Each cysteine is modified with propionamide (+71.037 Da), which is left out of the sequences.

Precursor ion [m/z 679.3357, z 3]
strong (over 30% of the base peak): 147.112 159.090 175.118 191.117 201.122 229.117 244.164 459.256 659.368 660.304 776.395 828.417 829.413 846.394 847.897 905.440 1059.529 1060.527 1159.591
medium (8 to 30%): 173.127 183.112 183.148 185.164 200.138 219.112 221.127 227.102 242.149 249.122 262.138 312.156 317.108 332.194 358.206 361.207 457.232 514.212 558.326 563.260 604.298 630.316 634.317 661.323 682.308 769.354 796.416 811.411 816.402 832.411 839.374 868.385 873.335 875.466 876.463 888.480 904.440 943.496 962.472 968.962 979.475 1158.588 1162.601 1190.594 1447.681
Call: VELSEQQLQLWPSDVDK and a sodium ion in place of a proton (+21.982 Da), position not fixed by the fragments
Estimated confidence: 90%
Protein match: 2',3'-cyclic-nucleotide 3'-phosphodiesterase (CNP, P09543)
Protein's organism: Homo sapiens
Neutral mass: 2034.985 Da
Fragment matches:
ion	m/z
y1	147.112
immonium W	159.090
a2	201.122
b2	229.117
y2	262.138
y3	361.207
PSDVD internal	514.212
y5	563.260
y7	846.394
y14^2	847.897
y15^2	904.440
y16^2	968.962
a10	1162.601
b10	1190.594

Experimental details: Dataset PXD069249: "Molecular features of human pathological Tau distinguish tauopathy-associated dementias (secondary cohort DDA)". Organism(s): Homo sapiens. Experimental condition: material: brain tissue, Brodmann area 39; extract: sarkosyl-insoluble fraction; clinical group: progressive supranuclear palsy. The protease here was trypsin. The fragmentation method was HCD, and the measurements were made on Q Exactive HF.